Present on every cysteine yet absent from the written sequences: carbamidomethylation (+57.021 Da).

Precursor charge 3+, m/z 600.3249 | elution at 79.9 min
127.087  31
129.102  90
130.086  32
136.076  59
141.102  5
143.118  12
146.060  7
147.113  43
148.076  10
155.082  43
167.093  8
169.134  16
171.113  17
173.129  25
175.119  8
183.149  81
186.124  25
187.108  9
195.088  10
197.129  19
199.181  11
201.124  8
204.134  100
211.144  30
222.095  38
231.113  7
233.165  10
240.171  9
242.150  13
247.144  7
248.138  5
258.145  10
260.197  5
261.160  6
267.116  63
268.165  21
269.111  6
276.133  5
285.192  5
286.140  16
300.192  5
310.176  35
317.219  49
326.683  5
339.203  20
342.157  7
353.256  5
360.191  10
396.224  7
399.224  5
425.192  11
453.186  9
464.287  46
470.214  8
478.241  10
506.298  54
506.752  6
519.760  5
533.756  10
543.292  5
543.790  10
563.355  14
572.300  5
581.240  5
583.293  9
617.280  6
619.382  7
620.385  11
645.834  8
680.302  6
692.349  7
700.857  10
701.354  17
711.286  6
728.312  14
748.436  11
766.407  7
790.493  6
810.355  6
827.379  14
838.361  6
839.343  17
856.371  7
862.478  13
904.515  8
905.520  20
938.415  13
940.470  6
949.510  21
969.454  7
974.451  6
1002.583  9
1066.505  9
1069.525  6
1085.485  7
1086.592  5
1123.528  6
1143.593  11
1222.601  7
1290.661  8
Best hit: LGPLQFGHSNGQVFLGK
Estimated confidence: confident, 99%
Modified residues: none; Formula: C83H127N23O22; Theoretical neutral mass: 1797.9526 Da; Precursor error: +0.1 ppm; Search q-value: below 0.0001; Order not shown by the fragments: L1-G2, L4-Q5, G11-Q12
Fragment annotation: y1 (147.11); y2 (204.13); y3 (317.22); y4 (464.29); y5 (563.36); y7 (748.44); y8 (862.48); y9 (949.51); y10(2+) (543.79); y11 (1143.59); y11(2+) (572.30); y12 (1290.66); y12(2+) (645.83); y14(2+) (766.41); b2 (171.11); b3 (268.17); y1-18 (129.10); y1-17 (130.09); y2-18 (186.12); y2-17 (187.11); y3-17 (300.19); y13-18(2+) (700.86); y13-17(2+) (701.35); a2 (143.12); a3 (240.17); internal PLQ (339.20); internal FGH (342.16); internal GPLQ (396.22); internal QFGH (470.21); internal PLQFG (543.29)

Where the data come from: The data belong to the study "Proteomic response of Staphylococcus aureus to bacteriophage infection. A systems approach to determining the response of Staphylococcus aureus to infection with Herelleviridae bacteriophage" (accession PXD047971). Sample source (organism): Staphylococcus aureus. Experimental condition: strain: SA191REV (sequence type 239); material: cells; medium: LB. The enzyme used for digestion was trypsin. Recorded on Q Exactive HF.